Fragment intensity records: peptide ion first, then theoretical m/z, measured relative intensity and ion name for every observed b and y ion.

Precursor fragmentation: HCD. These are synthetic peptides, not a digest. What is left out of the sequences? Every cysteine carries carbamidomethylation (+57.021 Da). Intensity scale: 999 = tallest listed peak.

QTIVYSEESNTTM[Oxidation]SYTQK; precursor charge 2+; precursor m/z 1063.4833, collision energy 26
147.113 = 103 (y1)
230.114 = 430 (b2)
343.198 = 619 (b3)
376.219 = 680 (y3)
442.266 = 999 (b4)
539.282 = 146 (y4)
605.329 = 137 (b5)
626.314 = 568 (y5)
692.361 = 109 (b6)
773.350 = 174 (y6)
842.854 = 122 (y14^2)
874.398 = 344 (y7)
892.388 = 126 (y15^2)
975.445 = 355 (y8)
1089.488 = 419 (y9)
1176.520 = 862 (y10)
1305.563 = 577 (y11)
1434.605 = 371 (y12)
1521.637 = 798 (y13)
1684.701 = 393 (y14)

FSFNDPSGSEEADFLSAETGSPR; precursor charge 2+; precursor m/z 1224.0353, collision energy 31
175.119 = 48 (y1)
235.108 = 216 (b2)
272.172 = 290 (y2)
359.204 = 70 (y3)
416.225 = 230 (y4)
517.273 = 476 (y5)
611.246 = 264 (b5)
646.315 = 289 (y6)
717.353 = 417 (y7)
795.331 = 55 (b7)
804.385 = 999 (y8)
917.469 = 469 (y9)
918.916 = 614 (y18^2)
1064.537 = 639 (y10)
1179.564 = 568 (y11)
1250.601 = 564 (y12)
1379.644 = 326 (y13)
1508.686 = 350 (y14)
1595.718 = 207 (y15)
1652.740 = 281 (y16)
1739.772 = 160 (y17)
1836.825 = 784 (y18)

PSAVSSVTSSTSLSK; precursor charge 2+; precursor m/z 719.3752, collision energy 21
147.113 = 85 (y1)
185.092 = 203 (b2)
234.145 = 159 (y2)
256.129 = 269 (b3)
355.198 = 809 (b4)
442.230 = 225 (b5)
529.262 = 107 (b6)
628.330 = 216 (b7)
709.373 = 267 (y7)
729.378 = 197 (b8)
810.420 = 695 (y8)
909.489 = 249 (y9)
996.521 = 397 (y10)
1083.553 = 999 (y11)
1182.621 = 195 (y12)
1253.658 = 221 (y13)
1340.690 = 141 (y14)

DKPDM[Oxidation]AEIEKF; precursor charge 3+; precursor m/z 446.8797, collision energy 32
166.086 = 999 (y1)
228.608 = 45 (b4^2)
244.129 = 217 (b2)
268.658 = 52 (y4^2)
294.181 = 939 (y2)
302.126 = 288 (b5^2)
341.182 = 42 (b3)
423.224 = 380 (y3)
456.209 = 674 (b4)
536.308 = 458 (y4)
603.244 = 248 (b5)
665.350 = 242 (y5)
674.281 = 246 (b6)
736.388 = 110 (y6)
803.324 = 73 (b7)

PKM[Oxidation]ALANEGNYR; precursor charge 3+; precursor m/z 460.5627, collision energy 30
175.119 = 111 (y1)
222.617 = 7 (b4^2)
226.155 = 71 (b2)
279.159 = 65 (b5^2)
314.678 = 9 (b6^2)
338.182 = 158 (y2)
371.699 = 53 (b7^2)
373.190 = 27 (b3)
376.670 = 13 (y6^2)
436.221 = 33 (b8^2)
444.228 = 101 (b4)
452.225 = 197 (y3)
509.247 = 999 (y4)
557.312 = 118 (b5)
628.349 = 126 (b6)
638.289 = 485 (y5)
641.814 = 11 (y11^2)
742.392 = 57 (b7)
752.332 = 299 (y6)
823.369 = 122 (y7)

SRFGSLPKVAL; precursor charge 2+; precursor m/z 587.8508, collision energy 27
132.102 = 24 (y1)
203.139 = 65 (y2)
244.140 = 25 (b2)
302.207 = 44 (y3)
324.677 = 8 (b6^2)
373.203 = 76 (b7^2)
430.302 = 10 (y4)
437.251 = 120 (b8^2)
486.785 = 999 (b9^2)
522.303 = 559 (b10^2)
527.355 = 103 (y5)
535.262 = 31 (b5)
648.346 = 601 (b6)
745.399 = 19 (b7)
873.494 = 274 (b8)
931.561 = 14 (y9)
972.562 = 40 (b9)

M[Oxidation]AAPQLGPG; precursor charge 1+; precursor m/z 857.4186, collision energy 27
173.092 = 31 (y2)
219.080 = 91 (b2)
230.114 = 12 (y3)
290.117 = 130 (b3)
343.198 = 70 (y4)
387.170 = 8 (b4)
471.256 = 14 (y5)
515.228 = 127 (b5)
568.309 = 999 (y6)
628.312 = 334 (b6)
639.346 = 118 (y7)
685.334 = 243 (b7)
710.383 = 2 (y8)
782.387 = 8 (b8)

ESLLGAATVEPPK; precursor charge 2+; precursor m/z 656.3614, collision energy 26
147.113 = 9 (y1)
217.082 = 67 (b2)
244.166 = 32 (y2)
330.166 = 248 (b3)
341.218 = 416 (y3)
443.250 = 60 (b4)
470.261 = 55 (y4)
491.782 = 26 (y10^2)
500.271 = 11 (b5)
548.324 = 22 (y11^2)
569.329 = 35 (y5)
571.309 = 23 (b6)
642.346 = 24 (b7)
670.377 = 130 (y6)
741.414 = 246 (y7)
743.393 = 7 (b8)
812.451 = 163 (y8)
842.462 = 7 (b9)
869.473 = 999 (y9)
971.504 = 17 (b10)
982.557 = 264 (y10)
1095.641 = 39 (y11)
1182.673 = 2 (y12)

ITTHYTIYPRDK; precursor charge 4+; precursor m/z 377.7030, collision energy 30
147.113 = 104 (y1)
215.139 = 36 (b2)
258.150 = 85 (y4^2)
339.682 = 67 (y5^2)
359.182 = 5 (b6^2)
396.224 = 7 (y6^2)
398.208 = 82 (y9^3)
418.241 = 38 (y3)
431.891 = 25 (y10^3)
446.748 = 10 (y7^2)
465.574 = 24 (y11^3)
515.294 = 999 (y4)
528.280 = 57 (y8^2)
596.809 = 74 (y9^2)
616.309 = 19 (b5)
647.333 = 8 (y10^2)
678.357 = 342 (y5)
681.346 = 36 (b11^2)
717.357 = 48 (b6)
791.441 = 87 (y6)
892.489 = 103 (y7)
1055.552 = 50 (y8)

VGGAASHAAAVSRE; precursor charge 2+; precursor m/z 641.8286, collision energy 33
157.097 = 51 (b2)
214.119 = 196 (b3)
285.156 = 161 (b4)
304.162 = 31 (y2)
356.193 = 83 (b5)
391.194 = 223 (y3)
420.720 = 360 (y8^2)
443.225 = 37 (b6)
464.236 = 270 (y9^2)
490.262 = 206 (y4)
499.754 = 289 (y10^2)
535.273 = 157 (y11^2)
561.299 = 318 (y5)
563.784 = 432 (y12^2)
568.302 = 128 (b13^2)
580.284 = 264 (b7)
592.294 = 838 (y13^2)
632.336 = 729 (y6)
651.321 = 249 (b8)
703.373 = 999 (y7)
722.358 = 130 (b9)
793.395 = 147 (b10)
840.432 = 648 (y8)
892.464 = 89 (b11)
927.464 = 576 (y9)
979.496 = 17 (b12)
998.501 = 262 (y10)
1069.538 = 25 (y11)
1126.560 = 50 (y12)
1183.581 = 75 (y13)

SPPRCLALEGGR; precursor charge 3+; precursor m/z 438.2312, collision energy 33
175.119 = 116 (y1)
185.092 = 69 (b2)
232.140 = 20 (y2)
266.148 = 19 (y5^2)
289.162 = 152 (y3)
356.184 = 40 (b6^2)
391.703 = 42 (b7^2)
418.204 = 194 (y4)
438.224 = 321 (y8^2)
448.245 = 19 (b8^2)
516.274 = 34 (y9^2)
531.289 = 170 (y5)
564.801 = 999 (y10^2)
602.326 = 84 (y6)
613.327 = 65 (y11^2)
711.361 = 29 (b6)
782.398 = 72 (b7)
875.440 = 19 (y8)
895.482 = 13 (b8)